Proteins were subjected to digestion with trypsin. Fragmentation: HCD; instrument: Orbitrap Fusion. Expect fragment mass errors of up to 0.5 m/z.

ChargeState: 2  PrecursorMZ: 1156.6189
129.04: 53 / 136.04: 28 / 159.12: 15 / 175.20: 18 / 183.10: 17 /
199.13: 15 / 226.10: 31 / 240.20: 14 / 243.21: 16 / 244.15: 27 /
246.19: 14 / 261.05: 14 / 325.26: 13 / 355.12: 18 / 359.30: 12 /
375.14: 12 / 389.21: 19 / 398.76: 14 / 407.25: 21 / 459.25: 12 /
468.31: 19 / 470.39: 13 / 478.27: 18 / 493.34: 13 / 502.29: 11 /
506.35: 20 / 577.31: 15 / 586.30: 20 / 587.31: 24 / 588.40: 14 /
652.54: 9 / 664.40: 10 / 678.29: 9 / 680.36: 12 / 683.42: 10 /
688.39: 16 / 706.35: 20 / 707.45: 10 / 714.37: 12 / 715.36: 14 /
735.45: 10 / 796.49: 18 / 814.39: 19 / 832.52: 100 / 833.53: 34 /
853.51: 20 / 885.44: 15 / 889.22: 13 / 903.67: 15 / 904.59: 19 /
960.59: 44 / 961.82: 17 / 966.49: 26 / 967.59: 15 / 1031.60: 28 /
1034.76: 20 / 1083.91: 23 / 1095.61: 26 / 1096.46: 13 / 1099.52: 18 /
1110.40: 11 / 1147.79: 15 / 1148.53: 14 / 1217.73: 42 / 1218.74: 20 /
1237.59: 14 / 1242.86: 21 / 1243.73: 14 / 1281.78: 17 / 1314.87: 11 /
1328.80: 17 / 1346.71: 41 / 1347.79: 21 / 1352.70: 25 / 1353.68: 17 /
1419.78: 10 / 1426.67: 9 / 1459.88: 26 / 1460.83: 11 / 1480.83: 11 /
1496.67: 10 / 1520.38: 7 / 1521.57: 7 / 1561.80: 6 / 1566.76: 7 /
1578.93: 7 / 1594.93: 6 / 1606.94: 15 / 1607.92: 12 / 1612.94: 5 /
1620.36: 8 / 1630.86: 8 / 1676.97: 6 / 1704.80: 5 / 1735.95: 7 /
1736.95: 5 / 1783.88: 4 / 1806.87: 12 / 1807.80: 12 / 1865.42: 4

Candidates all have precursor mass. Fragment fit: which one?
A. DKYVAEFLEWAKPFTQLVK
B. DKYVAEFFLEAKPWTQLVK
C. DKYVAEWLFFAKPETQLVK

A, namely DKYVAEFLEWAKPFTQLVK.

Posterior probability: 99%
Peaks accounted for: y2+ 246.19; y3+ 359.30; y5+ 588.40; y6+ 735.45; y7+ 832.52; y8+ 960.59; y9+ 1031.60; y10+ 1217.73; y11+ 1346.71; y12+ 1459.88; y13+ 1606.94; y14+ 1735.95; y15+ 1806.87; b2+ 244.15; b3+ 407.25; b4+ 506.35; b5+ 577.31; b6+ 706.35; b7+ 853.51; b8+ 966.49; b9+ 1095.61; b10+ 1281.78; b11+ 1352.70; b12+ 1480.83; y1-H2O+ 129.04; y11-H2O+ 1328.80; b2-H2O+ 226.10; b3-H2O+ 389.21; b6-H2O+ 688.39; a4+ 478.27; a6+ 678.29; precursor-H2O++ 1147.79; imm(Y) 136.04; imm(W) 159.12; b6+ 13C 707.45; y7+ 13C 833.53; b8+ 13C 967.59; b9+ 13C 1096.46; y10+ 13C 1218.74; y11+ 13C 1347.79; b11+ 13C 1353.68; y12+ 13C 1460.83; y13+ 13C 1607.92; y14+ 13C 1736.95; y15+ 13C 1807.80